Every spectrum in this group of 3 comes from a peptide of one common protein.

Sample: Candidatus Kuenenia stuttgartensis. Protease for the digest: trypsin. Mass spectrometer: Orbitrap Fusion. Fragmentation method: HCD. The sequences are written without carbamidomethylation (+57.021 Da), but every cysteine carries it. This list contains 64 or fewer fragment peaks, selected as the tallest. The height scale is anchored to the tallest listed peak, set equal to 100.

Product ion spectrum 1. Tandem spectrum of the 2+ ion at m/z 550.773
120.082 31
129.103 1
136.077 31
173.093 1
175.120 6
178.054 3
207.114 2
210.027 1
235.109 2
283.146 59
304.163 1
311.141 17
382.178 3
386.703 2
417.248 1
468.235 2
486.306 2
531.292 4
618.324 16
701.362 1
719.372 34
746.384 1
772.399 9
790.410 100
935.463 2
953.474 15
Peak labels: {"y1": 175.120, "y2": 304.163, "y3": 417.248, "y4": 531.292, "y5": 618.324, "y6": 719.372, "y7": 790.410, "y8": 953.474, "b2": 311.141, "b3": 382.178, "y6-H2O": 701.362, "y7-H2O": 772.399, "y7-H2O^2": 386.703, "y8-H2O": 935.463, "y8-H2O^2": 468.235, "a2": 283.146, "AT internal": 173.093, "YA-CO internal": 207.114, "YA internal": 235.109, "imm F": 120.082, "imm Y": 136.077}
Peptide candidates:
1) FYATSNLER [near certain]

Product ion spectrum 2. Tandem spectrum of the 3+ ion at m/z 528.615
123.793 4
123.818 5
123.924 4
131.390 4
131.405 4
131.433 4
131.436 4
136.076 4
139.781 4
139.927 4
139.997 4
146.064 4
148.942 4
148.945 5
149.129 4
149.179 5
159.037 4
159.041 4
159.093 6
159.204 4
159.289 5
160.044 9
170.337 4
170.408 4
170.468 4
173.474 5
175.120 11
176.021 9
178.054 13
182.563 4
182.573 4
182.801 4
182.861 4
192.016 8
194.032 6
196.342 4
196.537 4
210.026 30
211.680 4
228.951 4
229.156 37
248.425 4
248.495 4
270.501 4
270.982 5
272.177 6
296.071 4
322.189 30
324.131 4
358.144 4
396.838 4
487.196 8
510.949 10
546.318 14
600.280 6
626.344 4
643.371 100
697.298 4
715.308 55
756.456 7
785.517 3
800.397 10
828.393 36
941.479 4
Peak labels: {"y1": 175.120, "y4": 546.318, "y5": 643.371, "y5^2": 322.189, "y6": 756.456, "b3": 324.131, "b4": 487.196, "b5": 600.280, "b6": 715.308, "b7": 828.393, "b8": 941.479, "y5-NH3": 626.344, "b6-H2O": 697.298, "a7": 800.397, "imm Y": 136.076, "imm W": 159.093}
Peptide candidates:
1) HGEYLDLLPGWKR [near certain]

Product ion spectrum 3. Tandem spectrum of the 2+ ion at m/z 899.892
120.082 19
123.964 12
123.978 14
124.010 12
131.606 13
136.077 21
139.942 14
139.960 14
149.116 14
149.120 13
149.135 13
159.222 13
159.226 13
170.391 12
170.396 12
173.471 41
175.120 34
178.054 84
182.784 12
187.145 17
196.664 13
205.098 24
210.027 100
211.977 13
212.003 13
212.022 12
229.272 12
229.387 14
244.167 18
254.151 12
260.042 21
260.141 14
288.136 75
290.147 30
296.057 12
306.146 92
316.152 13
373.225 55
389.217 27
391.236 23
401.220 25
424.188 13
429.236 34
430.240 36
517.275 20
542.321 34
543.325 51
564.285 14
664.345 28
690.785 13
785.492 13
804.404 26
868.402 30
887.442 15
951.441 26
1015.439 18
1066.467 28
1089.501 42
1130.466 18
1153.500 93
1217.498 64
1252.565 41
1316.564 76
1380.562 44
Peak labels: {"y1": 175.120, "y2": 290.147, "y3": 389.217, "y4": 517.275, "y5": 664.345, "y7": 868.402, "y8": 1015.439, "y9": 1130.466, "y10": 1217.498, "y11": 1380.562, "y11^2": 690.785, "b2": 205.098, "b3": 306.146, "y7-CH4SO": 804.404, "y8-CH4SO": 951.441, "y9-CH4SO": 1066.467, "y10-CH4SO": 1153.500, "y11-CH4SO": 1316.564, "b3-H2O": 288.136, "b4-H2O": 401.220, "b5-H2O": 564.285, "imm F": 120.082, "imm Y": 136.077}
Peptide candidates:
1) FGTIYSDM(ox)GM(ox)FQVDR [near certain]

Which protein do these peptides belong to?
Hydroxylamine oxidoreductase (hao, Q1PX48, Kuenenia stuttgartiensis).

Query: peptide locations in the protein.
FGTIYSDMGMFQVDR (316-330), FYATSNLER (416-424), HGEYLDLLPGWKR (495-507).

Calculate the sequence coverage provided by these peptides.
The protein has 536 residues and they cover 37 of them (7%).